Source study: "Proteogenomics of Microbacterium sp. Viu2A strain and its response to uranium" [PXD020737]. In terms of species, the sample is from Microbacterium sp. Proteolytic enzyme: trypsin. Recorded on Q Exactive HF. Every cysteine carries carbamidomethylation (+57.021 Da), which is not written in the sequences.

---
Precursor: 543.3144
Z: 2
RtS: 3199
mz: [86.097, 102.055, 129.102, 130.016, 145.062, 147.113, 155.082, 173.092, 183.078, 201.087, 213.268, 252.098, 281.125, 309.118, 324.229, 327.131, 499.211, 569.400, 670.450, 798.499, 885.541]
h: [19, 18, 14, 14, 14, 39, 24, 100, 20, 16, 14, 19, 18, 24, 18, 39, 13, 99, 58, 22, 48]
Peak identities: imm. L/I = 86.097 | a1 = 102.055 | y1-H2O = 129.102 | int. SG = 145.062 | y1 = 147.113 | a2 = 173.092 | b2-H2O = 183.078 | b2 = 201.087 | int. PLL = 324.229 | b4-H2O = 327.131 | b6-H2O = 499.211 | y5 = 569.400 | y6 = 670.450 | y8 = 798.499 | y9 = 885.541
Assignment: EASGATPLLVK
Match confidence: 0.99
Chemical formula: C48H84N12O16
Calculated mass: 1084.6128 Da
Precursor error: +1.3 ppm
Explained intensity: 83%
Backbone bonds with an ion: 5 of 10
Observed mass: 1084.614 Da
Residues the ladder does not order: E1-A2, G4-A5, P7-V10